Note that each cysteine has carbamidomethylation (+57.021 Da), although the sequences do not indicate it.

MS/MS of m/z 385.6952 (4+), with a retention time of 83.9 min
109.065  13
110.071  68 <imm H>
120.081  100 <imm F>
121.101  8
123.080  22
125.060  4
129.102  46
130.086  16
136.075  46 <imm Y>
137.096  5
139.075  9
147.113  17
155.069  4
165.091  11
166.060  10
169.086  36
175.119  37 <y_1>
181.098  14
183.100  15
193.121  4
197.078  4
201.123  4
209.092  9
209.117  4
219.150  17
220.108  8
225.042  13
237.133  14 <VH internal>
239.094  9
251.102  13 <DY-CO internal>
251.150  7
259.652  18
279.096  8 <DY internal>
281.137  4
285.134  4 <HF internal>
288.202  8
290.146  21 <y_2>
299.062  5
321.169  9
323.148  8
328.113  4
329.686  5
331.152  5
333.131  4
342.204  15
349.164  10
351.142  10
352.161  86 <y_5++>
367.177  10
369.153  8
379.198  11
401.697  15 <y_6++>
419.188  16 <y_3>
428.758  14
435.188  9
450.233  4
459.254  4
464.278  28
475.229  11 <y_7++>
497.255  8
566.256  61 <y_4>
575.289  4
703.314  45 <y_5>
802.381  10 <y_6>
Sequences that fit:
#1 LKDYAFVHFEDR (99%)
Modified residues: none
Monoisotopic mass: 1538.7518 Da
Precursor error: -0.1 ppm
Explained intensity: 52%
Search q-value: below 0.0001
Taxon: Mus musculus
Neutral mass: 1538.752 Da

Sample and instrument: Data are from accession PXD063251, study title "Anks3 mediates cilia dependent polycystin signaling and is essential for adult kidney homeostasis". The analysed material came from Mus musculus. Proteins were proteolysed with trypsin. Spectrometer: Q Exactive Plus.